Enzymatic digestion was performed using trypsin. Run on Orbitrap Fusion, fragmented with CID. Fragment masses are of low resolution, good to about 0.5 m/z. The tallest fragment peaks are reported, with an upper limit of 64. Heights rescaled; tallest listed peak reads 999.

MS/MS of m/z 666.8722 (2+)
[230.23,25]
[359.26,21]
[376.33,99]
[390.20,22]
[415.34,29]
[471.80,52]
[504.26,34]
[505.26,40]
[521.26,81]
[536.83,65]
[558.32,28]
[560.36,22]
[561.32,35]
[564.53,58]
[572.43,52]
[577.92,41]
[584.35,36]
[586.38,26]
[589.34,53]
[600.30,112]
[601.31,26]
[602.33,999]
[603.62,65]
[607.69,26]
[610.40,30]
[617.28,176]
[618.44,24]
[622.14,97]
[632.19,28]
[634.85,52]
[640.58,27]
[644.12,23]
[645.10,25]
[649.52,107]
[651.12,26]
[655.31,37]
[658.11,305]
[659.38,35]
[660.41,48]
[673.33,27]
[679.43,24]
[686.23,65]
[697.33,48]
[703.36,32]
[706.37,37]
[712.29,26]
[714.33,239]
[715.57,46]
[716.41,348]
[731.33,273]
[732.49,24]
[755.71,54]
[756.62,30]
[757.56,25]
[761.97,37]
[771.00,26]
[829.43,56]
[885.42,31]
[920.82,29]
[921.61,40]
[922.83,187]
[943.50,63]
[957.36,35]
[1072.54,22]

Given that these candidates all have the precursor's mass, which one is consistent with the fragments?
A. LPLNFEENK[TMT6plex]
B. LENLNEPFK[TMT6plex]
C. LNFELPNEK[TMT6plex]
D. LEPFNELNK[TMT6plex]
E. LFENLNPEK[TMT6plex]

LFENLNPEK[TMT6plex], labeled E. Counting the matched b and y ions gives 6 for A, 4 for B, 10 for C, 6 for D and 16 for E.

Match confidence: 99%
Peak labels: 376.33 is y1 | 505.26 is y2 | 602.33 is y3 | 716.41 is y4 | 829.43 is y5 | 943.50 is y6 | 1072.54 is y7 | 390.20 is b3 | 504.26 is b4 | 617.28 is b5 | 731.33 is b6 | 957.36 is b8 | 359.26 is y1-NH3 | 584.35 is y3-H2O | 600.30 is b5-NH3 | 714.33 is b6-NH3 | 589.34 is a5 | 703.36 is a6 | 658.11 is parent-H2O 2+ | 601.31 is b5-NH3 isotope | 618.44 is b5 isotope | 732.49 is b6 isotope